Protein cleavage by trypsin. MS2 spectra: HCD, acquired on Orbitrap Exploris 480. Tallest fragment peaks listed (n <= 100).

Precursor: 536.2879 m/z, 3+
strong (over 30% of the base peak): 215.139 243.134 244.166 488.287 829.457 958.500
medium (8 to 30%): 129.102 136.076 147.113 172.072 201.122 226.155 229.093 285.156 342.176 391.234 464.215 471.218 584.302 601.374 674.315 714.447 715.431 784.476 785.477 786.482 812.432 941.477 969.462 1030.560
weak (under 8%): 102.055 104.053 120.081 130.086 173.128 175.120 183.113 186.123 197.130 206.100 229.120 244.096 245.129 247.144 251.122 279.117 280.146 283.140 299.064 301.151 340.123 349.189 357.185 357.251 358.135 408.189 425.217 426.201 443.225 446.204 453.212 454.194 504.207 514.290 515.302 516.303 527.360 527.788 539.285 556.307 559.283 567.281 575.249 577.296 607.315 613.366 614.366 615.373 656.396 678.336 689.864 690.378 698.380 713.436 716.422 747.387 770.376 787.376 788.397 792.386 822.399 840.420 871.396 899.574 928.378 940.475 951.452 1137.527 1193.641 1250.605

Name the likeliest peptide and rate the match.
* IDGKYPNYEAVIPK	secure

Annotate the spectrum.
102.055 E immonium; 129.102 y1-H2O; 130.086 y1-NH3; 136.076 Y immonium; 147.113 y1; 201.122 a2; 226.155 y2-H2O; 229.120 b2; 244.166 y2; 280.146 b5-H2O(2+); 301.151 int. DGK; 349.189 int. GKY; 357.251 y3; 464.215 int. DGKY; 504.207 int. PNYE; 527.360 y5; 559.283 b5-H2O; 575.249 int. PNYEA; 577.296 b5; 656.396 y6; 674.315 int. PNYEAV; 689.864 y12(2+); 747.387 y13(2+); 770.376 b7-H2O; 788.397 b7; 951.452 b8; 1030.560 y9; 1193.641 y10; 1250.605 b11

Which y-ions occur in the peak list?
y1, y2, y3, y5, y6, y9, y10, y12 and y13.

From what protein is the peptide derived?
Beta sliding clamp (Celly_3202, F0REK4, Cellulophaga lytica), residues 236 to 249.

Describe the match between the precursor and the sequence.
That is an error of +1.0 ppm, since the calculated m/z is 536.2874.

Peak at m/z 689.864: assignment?
m/z 689.864: y12(2+), the last 12 residues (GKYPNYEAVIPK), charge 2+.